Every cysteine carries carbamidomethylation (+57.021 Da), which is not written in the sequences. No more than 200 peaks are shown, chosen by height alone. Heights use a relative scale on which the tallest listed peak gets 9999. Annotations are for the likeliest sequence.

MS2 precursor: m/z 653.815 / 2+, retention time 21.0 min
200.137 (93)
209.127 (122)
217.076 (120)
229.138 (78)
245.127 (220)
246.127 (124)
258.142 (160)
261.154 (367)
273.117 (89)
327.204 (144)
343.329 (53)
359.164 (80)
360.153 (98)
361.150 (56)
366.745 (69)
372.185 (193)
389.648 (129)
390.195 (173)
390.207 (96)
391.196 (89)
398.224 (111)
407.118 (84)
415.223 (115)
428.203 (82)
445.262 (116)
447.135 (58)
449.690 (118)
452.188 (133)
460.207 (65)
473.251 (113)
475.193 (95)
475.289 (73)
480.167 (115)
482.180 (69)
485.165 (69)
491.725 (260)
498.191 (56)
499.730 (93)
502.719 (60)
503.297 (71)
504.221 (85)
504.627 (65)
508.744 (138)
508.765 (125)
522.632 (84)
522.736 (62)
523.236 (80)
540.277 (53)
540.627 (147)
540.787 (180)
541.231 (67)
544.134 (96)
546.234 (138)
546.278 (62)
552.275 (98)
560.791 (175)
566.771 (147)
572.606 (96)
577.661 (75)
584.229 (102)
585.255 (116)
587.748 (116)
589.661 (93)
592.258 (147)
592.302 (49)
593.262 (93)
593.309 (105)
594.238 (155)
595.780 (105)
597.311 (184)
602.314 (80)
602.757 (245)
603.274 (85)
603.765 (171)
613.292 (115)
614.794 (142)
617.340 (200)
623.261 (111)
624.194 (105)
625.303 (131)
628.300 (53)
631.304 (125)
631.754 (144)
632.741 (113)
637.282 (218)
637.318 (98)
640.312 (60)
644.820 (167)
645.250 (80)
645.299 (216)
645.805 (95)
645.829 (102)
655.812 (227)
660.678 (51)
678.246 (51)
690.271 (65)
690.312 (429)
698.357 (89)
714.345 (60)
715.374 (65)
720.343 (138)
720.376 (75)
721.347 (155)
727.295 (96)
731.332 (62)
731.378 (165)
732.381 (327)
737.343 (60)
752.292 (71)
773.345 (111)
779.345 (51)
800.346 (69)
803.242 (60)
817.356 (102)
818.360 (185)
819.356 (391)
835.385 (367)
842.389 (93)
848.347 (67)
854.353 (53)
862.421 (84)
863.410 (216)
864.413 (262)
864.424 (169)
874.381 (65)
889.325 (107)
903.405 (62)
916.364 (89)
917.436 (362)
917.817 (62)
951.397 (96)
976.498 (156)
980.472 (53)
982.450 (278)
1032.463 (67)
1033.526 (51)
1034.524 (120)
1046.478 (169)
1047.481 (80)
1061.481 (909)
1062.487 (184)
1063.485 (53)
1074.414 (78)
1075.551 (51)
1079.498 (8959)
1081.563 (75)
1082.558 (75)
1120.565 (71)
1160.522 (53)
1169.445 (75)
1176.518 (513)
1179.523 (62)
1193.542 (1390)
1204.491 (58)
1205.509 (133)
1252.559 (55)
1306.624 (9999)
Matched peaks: 261.154 = y_2 +NK, 390.195 = y_3 +E, 592.258 = y_5 +SD, 720.343 = y_6 +K, 835.385 = y_7 +D, 982.450 = y_8 +F, 491.725 = y_8++, 1079.498 = y_9 +P, 1193.542 = y_10 +N, 715.374 = b_6, 917.436 = b_8 +SD, 1046.478 = b_9 +E, 1160.522 = b_10 +N, 372.185 = y_3-H2O, 817.356 = y_7-H2O, 818.360 = y_7-NH3, 1061.481 = y_9-H2O, 1176.518 = y_10-NH3, 698.357 = b_6-NH3, 200.137 = a_2, 644.820 = parent-H2O++, 645.299 = parent-NH3++, 1306.624 = parent, 245.127 = internal PF, 360.153 = internal PFD, 391.196 = internal FDK, 690.312 = internal PFDKSD, 593.262 = y_5 isotope, 645.805 = parent-NH3++ isotope, 1047.481 = b_9 isotope, 1062.487 = y_9-H2O isotope, 1063.485 = y_9-H2O 2nd isotope
Matches:
1. LNPFDKSDENK (0.99)
Modified residues: none
Calculated mass: 1305.6201 Da
Matched intensity: 67%
Cleavages seen: 9 of 10
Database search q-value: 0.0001
Observed mass: 1305.615 Da
Probable second peptide in the scan: GQSGLMNNTQVR/2 at m/z 652.82, with 273.117 = b_3, 617.340 = y_5, 731.378 = y_6, 862.421 = y_7

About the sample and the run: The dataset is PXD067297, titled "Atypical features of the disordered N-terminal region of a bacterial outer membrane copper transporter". The sample was obtained from Caulobacter vibrioides NA1000. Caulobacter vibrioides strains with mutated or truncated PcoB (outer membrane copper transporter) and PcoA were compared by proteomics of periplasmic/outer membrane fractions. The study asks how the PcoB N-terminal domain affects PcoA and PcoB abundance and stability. Recorded for this sample: strain: NA1000; medium: PYE. Proteins were digested with trypsin. Analysis was carried out on timsTOF Pro.